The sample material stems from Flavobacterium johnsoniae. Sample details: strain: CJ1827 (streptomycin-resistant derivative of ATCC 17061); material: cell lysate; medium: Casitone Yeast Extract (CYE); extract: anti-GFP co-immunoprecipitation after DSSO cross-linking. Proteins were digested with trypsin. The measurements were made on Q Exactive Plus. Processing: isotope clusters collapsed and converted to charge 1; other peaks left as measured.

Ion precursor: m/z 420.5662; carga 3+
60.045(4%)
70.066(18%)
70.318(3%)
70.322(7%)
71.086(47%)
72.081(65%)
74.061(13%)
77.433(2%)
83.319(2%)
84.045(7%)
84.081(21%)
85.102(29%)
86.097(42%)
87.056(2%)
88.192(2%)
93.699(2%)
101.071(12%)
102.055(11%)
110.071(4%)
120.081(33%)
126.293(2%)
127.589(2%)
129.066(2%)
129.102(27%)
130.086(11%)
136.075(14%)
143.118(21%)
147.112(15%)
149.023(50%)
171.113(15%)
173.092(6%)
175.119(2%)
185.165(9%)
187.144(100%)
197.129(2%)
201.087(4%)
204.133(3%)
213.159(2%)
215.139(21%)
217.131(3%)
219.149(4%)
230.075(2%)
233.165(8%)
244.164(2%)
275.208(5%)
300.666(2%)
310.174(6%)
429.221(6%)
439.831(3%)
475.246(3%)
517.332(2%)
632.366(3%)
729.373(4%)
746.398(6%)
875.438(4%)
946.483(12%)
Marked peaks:
  147.112 y1
  74.061 y1++
  275.208 y2
  517.332 y4
  632.366 y5
  746.398 y6
  875.438 y7
  946.483 y8
  215.139 b2
  129.102 y1-H2O
  130.086 y1-NH3
  729.373 y6-NH3
  429.221 y7-H2O++
  197.129 b2-H2O
  187.144 a2
  143.118 VA-CO internal
  171.113 VA internal
  173.092 AE-CO internal
  185.165 LV-CO internal
  201.087 AE internal
  213.159 LV internal
  230.075 ND internal
  72.081 imm V
  84.045 imm E-H2O
  84.081 imm K-NH3
  86.097 imm L/I
  87.056 imm N
  102.055 imm E
Match: TLVAENDELKK, 99%
Modifications: none; Elemental formula: C54H94N14O20; Mass error: -0.1 ppm; Share of listed intensity explained: 62%; Stretches of unproven order: T1-L2, E8-L9